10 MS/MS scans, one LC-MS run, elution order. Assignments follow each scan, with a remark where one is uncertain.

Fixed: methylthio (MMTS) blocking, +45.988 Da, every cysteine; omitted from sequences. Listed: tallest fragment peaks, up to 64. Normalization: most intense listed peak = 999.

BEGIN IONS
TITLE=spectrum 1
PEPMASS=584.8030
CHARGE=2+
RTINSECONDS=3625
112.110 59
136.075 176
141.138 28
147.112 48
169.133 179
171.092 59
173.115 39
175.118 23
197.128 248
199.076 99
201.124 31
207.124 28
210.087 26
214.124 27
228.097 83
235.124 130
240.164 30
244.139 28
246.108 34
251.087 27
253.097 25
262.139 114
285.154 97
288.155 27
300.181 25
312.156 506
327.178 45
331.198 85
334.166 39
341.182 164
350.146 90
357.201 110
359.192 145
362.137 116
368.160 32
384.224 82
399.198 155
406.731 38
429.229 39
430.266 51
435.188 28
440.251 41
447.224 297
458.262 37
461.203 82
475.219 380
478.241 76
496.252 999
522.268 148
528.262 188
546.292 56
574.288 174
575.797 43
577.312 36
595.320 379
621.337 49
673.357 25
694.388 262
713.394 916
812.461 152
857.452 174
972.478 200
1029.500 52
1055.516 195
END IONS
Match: [Delta:H(2)C(2)]-IGDYVVPHDK
Match confidence: 85%
Runners-up: none close
Assigned peaks:
y(4)	496.252
b(3)	312.156
b(4)	475.219
y(5)	595.320
a(4)	447.224
y(6)	694.388
b(2)	197.128
y(8)	972.478
a(2)	169.133
imm(Y)	136.075
b(5)	574.288
y(7)	857.452
y(3)	399.198
y(2)	262.139
internal PHD	350.146
y(4)-H2O	478.241
a(1)	112.110
a(5)	546.292
y(9)	1029.500
y(1)	147.112
p-H2O++	575.797
y(7)++	429.229
y(5)-H2O	577.312
internal GDYV	435.188
b(6)	673.357

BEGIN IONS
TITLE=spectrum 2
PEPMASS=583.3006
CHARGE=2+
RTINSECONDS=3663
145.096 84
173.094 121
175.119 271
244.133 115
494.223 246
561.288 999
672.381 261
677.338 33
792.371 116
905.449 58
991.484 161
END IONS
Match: TAALDAINQAR with a sodium ion in place of a proton (+21.982 Da); the site is not settled
Match confidence: 90%
Runners-up: none close
Assigned peaks:
y(1)	175.119
y(6)	672.381
b(5)	494.223
b(10)	991.484
b(2)	173.094
b(8)	792.371
b(3)	244.133
a(2)	145.096
y(8)-NH3	905.449

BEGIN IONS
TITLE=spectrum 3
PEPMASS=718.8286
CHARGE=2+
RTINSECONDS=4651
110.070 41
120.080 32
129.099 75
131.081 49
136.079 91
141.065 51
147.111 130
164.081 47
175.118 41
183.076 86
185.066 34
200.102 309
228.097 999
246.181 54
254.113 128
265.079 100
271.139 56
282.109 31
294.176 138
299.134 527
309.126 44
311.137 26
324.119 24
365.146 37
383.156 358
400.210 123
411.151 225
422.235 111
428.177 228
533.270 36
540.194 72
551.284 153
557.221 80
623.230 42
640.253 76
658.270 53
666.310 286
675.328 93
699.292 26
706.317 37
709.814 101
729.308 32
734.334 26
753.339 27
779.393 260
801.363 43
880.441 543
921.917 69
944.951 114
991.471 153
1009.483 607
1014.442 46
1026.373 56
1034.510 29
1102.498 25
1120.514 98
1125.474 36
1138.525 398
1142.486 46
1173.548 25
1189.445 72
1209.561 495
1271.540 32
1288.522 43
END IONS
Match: [Delta:H(2)C(2)]-SNAEETLDEQFK
Match confidence: 70%
Runners-up: none close
Assigned peaks:
b(2)	228.097
y(8)	1009.483
y(7)	880.441
b(3)	299.134
y(10)	1209.561
y(9)	1138.525
a(2)	200.102
y(5)	666.310
y(6)	779.393
b(4)	428.177
b(4)-NH3	411.151
y(8)-H2O	991.471
y(4)	551.284
y(1)	147.111
y(3)	422.235
y(9)-H2O	1120.514
b(5)	557.221
b(6)-H2O	640.253
b(5)-NH3	540.194
a(3)	271.139
b(6)	658.270
b(10)-H2O	1125.474
y(4)-H2O	533.270
imm(F)	120.080
b(3)-NH3	282.109
b(7)-H2O	753.339

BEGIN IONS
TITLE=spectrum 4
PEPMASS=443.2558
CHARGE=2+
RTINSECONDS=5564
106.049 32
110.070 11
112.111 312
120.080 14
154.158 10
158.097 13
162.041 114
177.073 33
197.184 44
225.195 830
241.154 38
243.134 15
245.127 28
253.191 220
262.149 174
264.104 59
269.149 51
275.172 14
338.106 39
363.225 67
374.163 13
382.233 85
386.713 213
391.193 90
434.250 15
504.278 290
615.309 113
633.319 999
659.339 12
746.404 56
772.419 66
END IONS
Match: [Delta:H(2)C(2)]-LLELESR
Match confidence: 80%
Runners-up: none close
Assigned peaks:
y(5)	633.319
a(2)	225.195
a(1)	112.111
y(4)	504.278
b(2)	253.191
y(2)	262.149
y(5)-H2O	615.309
y(3)	391.193
b(3)	382.233
y(6)	746.404
y(2)-NH3	245.127
p-H2O++	434.250
internal LE	243.134
y(3)-NH3	374.163

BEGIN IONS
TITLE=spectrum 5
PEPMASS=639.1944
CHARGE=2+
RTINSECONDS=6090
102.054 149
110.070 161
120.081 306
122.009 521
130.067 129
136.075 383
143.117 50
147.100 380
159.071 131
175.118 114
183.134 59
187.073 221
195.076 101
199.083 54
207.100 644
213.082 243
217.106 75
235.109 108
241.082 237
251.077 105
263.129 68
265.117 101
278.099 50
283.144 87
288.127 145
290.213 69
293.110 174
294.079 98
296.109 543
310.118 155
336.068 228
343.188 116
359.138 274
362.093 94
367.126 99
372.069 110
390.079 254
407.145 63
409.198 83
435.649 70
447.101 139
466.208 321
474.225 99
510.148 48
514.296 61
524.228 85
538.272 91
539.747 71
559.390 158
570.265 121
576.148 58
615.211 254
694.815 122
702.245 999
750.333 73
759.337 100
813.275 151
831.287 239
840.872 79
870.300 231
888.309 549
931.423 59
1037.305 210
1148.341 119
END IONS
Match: EE[Dehydrated]CGESCGLCK
Match confidence: 45%
Runners-up: E[Dehydrated]ECGESCGLCK (prob. 45%)
Assigned peaks under the best match:
y(6)	702.245
y(8)	888.309
y(2)	296.109
b(3)	390.079
y(5)	615.211
y(7)	831.287
b(2)	241.082
y(8)-H2O	870.300
internal CGE	336.068
internal GE	187.073
y(9)	1037.305
y(7)-H2O	813.275
a(1)	102.054
b(4)	447.101
y(10)	1148.341
b(3)-H2O	372.069
y(3)	409.198
y(8)-H2O++	435.649
y(7)-H2O++	407.145
b(5)	576.148
y(2)-H2O	278.099
y(9)-H2O++	510.148

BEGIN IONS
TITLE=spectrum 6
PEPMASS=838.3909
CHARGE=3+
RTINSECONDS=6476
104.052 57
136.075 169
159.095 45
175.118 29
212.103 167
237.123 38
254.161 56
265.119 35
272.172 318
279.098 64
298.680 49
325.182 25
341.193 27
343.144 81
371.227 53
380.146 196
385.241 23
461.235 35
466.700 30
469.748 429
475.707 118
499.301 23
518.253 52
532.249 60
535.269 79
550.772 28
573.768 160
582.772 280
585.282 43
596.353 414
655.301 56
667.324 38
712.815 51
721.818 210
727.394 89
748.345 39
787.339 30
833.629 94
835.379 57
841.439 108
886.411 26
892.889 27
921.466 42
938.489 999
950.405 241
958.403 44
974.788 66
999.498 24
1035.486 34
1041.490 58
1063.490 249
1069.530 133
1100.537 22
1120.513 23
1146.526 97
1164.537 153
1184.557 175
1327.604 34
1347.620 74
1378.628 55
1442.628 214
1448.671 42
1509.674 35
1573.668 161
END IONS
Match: RPSPM[Oxidation]YSDITYDMPNMPNIPR picked at isotope +2
Match confidence: 75%
Runners-up: RPSP[Oxidation]MYSDITYDMPNMPNIPR picked at isotope +2 (prob. 25%)
Assigned peaks under the best match:
y(8)	938.489
y(8)++	469.748
y(5)	596.353
y(2)	272.172
b(10)++	582.772
b(9)	1063.490
b(8)	950.405
b(12)	1442.628
b(12)++	721.818
internal TYD	380.146
y(10)	1184.557
imm(Y)	136.075
internal PN	212.103
b(13)	1573.668
b(10)-H2O++	573.768
b(10)	1164.537
y(9)	1069.530
b(8)++	475.707
y(7)	841.439
b(10)-H2O	1146.526
y(6)	727.394
internal MPN	343.144
y(9)++	535.269
y(11)	1347.620
internal YD	279.098
b(9)++	532.249
b(7)	835.379
imm(M)	104.052
b(11)-H2O++	655.301
b(2)	254.161
b(12)-CH4SO	1378.628
b(12)-H2O++	712.815
y(5)++	298.680
b(16)++	958.403
b(5)	585.282
y(12)	1448.671
y(8)-NH3	921.466
b(6)	748.345
internal TY-CO	237.123
internal PNMPNI	667.324
b(13)-CH4SO	1509.674
y(8)-NH3++	461.235
internal TY	265.119
b(11)	1327.604
b(8)-H2O++	466.700
b(13)++	787.339
y(1)	175.118
b(3)	341.193
b(15)++	892.889
b(8)-CH4SO	886.411
b(9)-CH4SO	999.498
y(4)	499.301
b(10)-CH4SO	1100.537

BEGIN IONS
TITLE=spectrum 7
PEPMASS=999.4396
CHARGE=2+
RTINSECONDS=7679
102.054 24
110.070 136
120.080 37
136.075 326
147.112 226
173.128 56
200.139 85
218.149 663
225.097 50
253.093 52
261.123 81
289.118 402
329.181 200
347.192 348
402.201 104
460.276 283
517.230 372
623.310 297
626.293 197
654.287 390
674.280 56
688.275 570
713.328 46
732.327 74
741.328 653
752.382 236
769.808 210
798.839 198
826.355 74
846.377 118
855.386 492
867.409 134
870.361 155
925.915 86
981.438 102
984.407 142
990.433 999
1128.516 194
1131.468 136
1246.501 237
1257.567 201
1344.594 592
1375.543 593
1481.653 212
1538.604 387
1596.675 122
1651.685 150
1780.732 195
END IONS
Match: [Delta:H(2)C(2)]-FDLDHSENFDEYLEAK
Match confidence: 60%
Runners-up: none close
Assigned peaks:
p-H2O++	990.433
y(2)	218.149
b(11)	1375.543
y(11)	1344.594
b(11)++	688.275
y(14)++	855.386
b(2)	289.118
b(5)	654.287
b(12)	1538.604
b(4)	517.230
y(3)	347.192
imm(Y)	136.075
y(4)	460.276
b(10)	1246.501
y(6)	752.382
y(1)	147.112
y(12)	1481.653
b(12)++	769.808
y(10)	1257.567
y(3)-H2O	329.181
y(13)++	798.839
a(5)	626.293
b(14)	1780.732
y(9)	1128.516
b(7)	870.361
b(13)	1651.685
b(8)	984.407
imm(H)	110.070
b(9)	1131.468
y(7)	867.409
y(13)	1596.675
y(14)-H2O++	846.377
b(3)	402.201
y(2)-H2O	200.139
a(2)	261.123
y(12)-H2O++	732.327
b(13)++	826.355
internal DH	253.093
internal HS	225.097
imm(F)	120.080
imm(E)	102.054

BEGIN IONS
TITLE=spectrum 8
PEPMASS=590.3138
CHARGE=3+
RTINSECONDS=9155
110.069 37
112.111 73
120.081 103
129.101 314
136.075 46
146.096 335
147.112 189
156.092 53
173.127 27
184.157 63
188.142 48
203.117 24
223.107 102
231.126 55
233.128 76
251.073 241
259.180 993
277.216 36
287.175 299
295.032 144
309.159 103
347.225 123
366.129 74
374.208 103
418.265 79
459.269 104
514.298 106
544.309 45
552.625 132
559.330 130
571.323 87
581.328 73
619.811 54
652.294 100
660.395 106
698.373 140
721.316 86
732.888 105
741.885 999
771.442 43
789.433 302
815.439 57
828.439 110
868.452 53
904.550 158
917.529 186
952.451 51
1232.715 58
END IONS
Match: [Delta:H(2)C(2)]-LFSYDSLKEELASLK
Match confidence: 70%
Runners-up: none close
Assigned peaks:
y(13)++	741.885
a(2)	259.180
y(1)-H2O	129.101
y(7)	789.433
b(2)	287.175
y(1)	147.112
y(8)	917.529
y(12)++	698.373
y(10)++	559.330
y(3)	347.225
y(6)	660.395
y(13)-H2O++	732.888
y(8)++	459.269
imm(F)	120.081
b(3)	374.208
b(5)	652.294
b(6)-H2O	721.316
y(4)	418.265
internal SYD	366.129
a(1)	112.111
imm(Y)	136.075

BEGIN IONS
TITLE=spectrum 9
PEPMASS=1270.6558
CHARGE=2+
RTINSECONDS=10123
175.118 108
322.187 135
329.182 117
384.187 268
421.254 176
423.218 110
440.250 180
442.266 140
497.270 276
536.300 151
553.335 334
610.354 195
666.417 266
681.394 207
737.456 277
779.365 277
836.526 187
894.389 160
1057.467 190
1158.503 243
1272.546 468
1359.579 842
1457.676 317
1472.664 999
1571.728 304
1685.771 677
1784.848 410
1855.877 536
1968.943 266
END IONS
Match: QGNSLLLAVNVLASTYDNEDVFR picked at isotope +2
Match confidence: 85%
Runners-up: none close
Assigned peaks:
y(6)	779.365
y(9)	1158.503
y(8)	1057.467
y(3)	421.254
y(7)	894.389
y(2)	322.187
y(1)	175.118

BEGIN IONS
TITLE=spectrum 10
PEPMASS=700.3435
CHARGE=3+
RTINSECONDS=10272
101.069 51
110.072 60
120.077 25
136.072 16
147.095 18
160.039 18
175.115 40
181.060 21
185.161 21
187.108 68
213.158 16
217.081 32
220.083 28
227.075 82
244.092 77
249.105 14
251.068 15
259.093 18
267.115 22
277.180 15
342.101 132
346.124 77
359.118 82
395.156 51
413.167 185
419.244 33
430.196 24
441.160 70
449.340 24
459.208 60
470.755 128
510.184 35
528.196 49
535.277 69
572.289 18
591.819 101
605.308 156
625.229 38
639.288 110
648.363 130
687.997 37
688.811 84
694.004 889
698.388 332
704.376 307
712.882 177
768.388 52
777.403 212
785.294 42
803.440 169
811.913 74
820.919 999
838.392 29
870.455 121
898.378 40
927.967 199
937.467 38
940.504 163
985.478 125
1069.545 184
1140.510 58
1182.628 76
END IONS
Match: QDDVSEELIEHVVGEIMR picked at isotope +1
Match confidence: 99%
Runners-up: none close
Assigned peaks:
y(14)++	820.919
p-H2O+++	694.004
y(6)	704.376
y(13)++	777.403
y(16)++	927.967
y(9)	1069.545
y(12)++	712.882
y(7)	803.440
y(8)	940.504
y(5)	605.308
y(11)++	648.363
y(8)++	470.755
y(17)++	985.478
y(15)++	870.455
b(11)-H2O++	639.288
y(10)++	591.819
b(3)	359.118
internal SEE	346.124
b(2)	244.092
y(10)	1182.628
y(14)-H2O++	811.913
b(4)-NH3	441.160
y(9)++	535.277
internal VS	187.108
internal SEEL	459.208
imm(H)	110.072
b(10)-H2O	1140.510
a(1)	101.069
b(5)-NH3	528.196
b(7)-H2O	785.294
b(8)-H2O	898.378
y(3)	419.244
internal SE	217.081
internal EE	259.093

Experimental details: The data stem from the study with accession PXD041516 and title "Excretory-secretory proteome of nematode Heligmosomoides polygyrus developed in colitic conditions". The specimen is from Heligmosomoides polygyrus bakeri. Conditions of this sample: material: excretory-secretory products; time: L4 stage (6 days post infection). Digestion enzyme: trypsin. Which instrument? LTQ Orbitrap Elite.